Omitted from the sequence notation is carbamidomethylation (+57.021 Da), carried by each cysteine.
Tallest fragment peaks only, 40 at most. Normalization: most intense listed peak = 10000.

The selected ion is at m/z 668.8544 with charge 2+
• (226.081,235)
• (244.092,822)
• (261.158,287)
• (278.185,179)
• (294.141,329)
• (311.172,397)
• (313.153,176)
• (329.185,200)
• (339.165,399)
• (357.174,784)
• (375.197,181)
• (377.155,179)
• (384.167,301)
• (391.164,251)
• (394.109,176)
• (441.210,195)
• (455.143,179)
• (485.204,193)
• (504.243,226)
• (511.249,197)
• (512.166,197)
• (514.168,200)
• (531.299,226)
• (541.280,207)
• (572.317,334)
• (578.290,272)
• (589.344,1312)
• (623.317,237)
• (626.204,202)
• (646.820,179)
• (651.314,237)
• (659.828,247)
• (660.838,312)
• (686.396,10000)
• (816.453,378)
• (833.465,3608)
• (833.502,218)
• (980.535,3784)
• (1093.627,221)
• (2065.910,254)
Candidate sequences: {"ENIFFPPFIGR": 0.99}
Modified residues: none
Molecular formula: C66H93N15O15
Monoisotopic mass: 1335.6976 Da
Mass error: -2.5 ppm
Intensity explained: 80%
Observed mass: 1335.694 Da
Order not shown by the fragments: E1-N2, P7-R11
Identified fragments:
226.081: b2-H2O
244.092: b2
261.158: int(IF)
329.185: a3
339.165: b3-H2O
357.174: b3
504.243: b4
572.317: y5-NH3
589.344: y5
623.317: a5
651.314: b5
686.396: y6
833.465: y7
980.535: y8
1093.627: y9

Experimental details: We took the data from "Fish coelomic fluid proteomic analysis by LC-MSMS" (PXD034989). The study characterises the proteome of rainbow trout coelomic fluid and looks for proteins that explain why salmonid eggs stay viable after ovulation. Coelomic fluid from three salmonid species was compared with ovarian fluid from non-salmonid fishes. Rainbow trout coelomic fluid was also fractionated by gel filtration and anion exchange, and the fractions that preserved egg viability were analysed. enzyme=trypsin. Instrument = timsTOF Pro.